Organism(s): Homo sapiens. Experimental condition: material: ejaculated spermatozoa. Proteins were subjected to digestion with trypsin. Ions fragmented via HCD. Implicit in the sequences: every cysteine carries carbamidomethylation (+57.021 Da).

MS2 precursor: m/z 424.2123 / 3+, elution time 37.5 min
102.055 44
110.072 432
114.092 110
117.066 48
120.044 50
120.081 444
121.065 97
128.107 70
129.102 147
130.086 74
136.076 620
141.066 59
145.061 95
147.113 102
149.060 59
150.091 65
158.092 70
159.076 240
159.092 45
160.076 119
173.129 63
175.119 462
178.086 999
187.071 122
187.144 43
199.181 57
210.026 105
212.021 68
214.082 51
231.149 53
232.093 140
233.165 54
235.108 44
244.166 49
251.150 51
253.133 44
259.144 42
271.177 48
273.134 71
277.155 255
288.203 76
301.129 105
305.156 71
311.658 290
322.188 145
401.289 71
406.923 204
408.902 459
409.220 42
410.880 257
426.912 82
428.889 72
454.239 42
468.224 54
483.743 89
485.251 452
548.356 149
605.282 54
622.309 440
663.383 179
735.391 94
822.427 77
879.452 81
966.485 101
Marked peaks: {"a1": 178.086, "Imm-Y": 136.076, "y1": 175.119, "y3": 485.251, "Imm-F": 120.081, "y4": 622.309, "Imm-H": 110.072, "y4++": 311.658, "a2": 277.155, "y2": 322.188, "internal-SGS": 232.093, "internal-HY": 301.129, "y8": 966.485, "internal-SG": 145.061, "y5": 735.391, "y8++": 483.743, "y7": 879.452, "y6": 822.427, "internal-HY-CO": 273.134, "y1-NH3": 158.092, "y3-NH3": 468.224, "y4-NH3": 605.282, "internal-SGS-H2O": 214.082, "internal-LH": 251.150, "internal-SG-CO": 117.066}
Call: (+42.01)-YVSGSLHYFR
Confidence: almost certain
Molecular formula: C60H83N15O16 | Theoretical neutral mass: 1269.6142 Da | Error: +0.7 ppm | Matched intensity: 60% | Organism: Homo sapiens | Order not shown by the fragments: Y1-V2